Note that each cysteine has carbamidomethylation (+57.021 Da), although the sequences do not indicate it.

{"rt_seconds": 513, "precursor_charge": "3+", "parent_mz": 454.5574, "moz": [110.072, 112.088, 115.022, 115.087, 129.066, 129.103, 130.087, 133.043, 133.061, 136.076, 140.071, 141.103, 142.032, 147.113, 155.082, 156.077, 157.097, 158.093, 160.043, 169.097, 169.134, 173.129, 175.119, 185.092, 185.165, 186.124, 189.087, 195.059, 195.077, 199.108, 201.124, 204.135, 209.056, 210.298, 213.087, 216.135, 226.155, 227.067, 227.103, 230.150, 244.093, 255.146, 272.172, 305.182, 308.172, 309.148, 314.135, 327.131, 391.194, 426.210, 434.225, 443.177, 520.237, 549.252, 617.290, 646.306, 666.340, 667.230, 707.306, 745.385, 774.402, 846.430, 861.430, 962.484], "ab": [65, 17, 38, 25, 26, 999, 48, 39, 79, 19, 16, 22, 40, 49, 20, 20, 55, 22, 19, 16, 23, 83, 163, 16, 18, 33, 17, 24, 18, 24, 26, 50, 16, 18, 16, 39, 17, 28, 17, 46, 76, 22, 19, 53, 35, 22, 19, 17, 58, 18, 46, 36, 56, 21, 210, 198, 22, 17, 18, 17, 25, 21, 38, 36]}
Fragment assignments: 129.10: a2 | 646.31: y6 | 244.09: internal DQ | 520.24: b10-H2O^2 | 157.10: b2 | 305.18: y3 | 204.14: y2 | 147.11: y1 | 130.09: y1-NH3 | 434.23: y4 | 216.14: internal SK | 861.43: y8 | 962.48: y9 | 443.18: internal PDET | 186.12: y2-H2O | 774.40: y7 | 549.25: y5 | 189.09: internal TS | 226.16: internal KP | 185.09: internal PD-CO | 213.09: internal PD
Candidates, best first:
  GVDQTSKPDETGK (0.99)
Modifications: none
Chemical formula: C55H92N16O24
Monoisotopic mass: 1360.6470 Da
Backbone bonds with an ion: 10 of 12
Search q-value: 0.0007
Species: Mus musculus
Measured neutral mass: 1360.650 Da
Order not shown by the fragments: G1-V2, D3-Q4

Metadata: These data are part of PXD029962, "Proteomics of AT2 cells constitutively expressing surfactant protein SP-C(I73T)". This one is from Mus musculus. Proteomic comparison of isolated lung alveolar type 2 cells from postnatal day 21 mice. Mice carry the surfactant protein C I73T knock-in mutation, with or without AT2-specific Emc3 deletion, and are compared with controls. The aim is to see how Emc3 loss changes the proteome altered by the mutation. Recorded for this sample: strain: C57BL/6J; material: isolated lung alveolar type 2 cells; genotype: wild type (WT/CreERT). The digestion used trypsin. Spectra were acquired by HCD fragmentation; the instrument was Q Exactive HF.